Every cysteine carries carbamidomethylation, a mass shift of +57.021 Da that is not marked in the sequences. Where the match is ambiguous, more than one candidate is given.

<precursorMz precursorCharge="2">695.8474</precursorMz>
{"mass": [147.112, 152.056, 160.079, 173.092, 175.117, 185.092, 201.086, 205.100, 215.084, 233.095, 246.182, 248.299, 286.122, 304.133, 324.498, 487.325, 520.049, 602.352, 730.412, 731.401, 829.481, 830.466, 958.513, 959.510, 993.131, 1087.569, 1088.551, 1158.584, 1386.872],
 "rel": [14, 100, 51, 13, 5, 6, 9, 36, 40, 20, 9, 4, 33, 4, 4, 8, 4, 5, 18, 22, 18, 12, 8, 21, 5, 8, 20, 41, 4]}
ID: MTAEEVQDQIVK - 0.99
Modifications: none | Formula: C58H99N15O22S | Matched intensity: 52% | Bonds covered: 9 of 11 | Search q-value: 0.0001 | Residues whose order the peaks leave open: M1-T2, Q9-I10
Fragment matches: y1 at 147.11, y2 at 246.18, y4 at 487.33, y5 at 602.35, y6 at 730.41, y7 at 829.48, y8 at 958.51, y9 at 1087.57, y10 at 1158.58, b2 at 233.10, b3 at 304.13, b2-H2O at 215.08, b3-H2O at 286.12, a2 at 205.10, internal-TA at 173.09, internal-AE at 201.09

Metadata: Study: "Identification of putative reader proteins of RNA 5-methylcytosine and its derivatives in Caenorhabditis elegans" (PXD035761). organism=Caenorhabditis elegans. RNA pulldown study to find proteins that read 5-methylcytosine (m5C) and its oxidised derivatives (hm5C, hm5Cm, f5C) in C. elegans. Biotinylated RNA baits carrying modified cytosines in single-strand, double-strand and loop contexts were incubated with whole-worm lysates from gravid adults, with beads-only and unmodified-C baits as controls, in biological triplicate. Digested with trypsin. Acquired on Q Exactive. Multiply charged fragments may be listed at their singly charged m/z, since the data were charge-deconvoluted.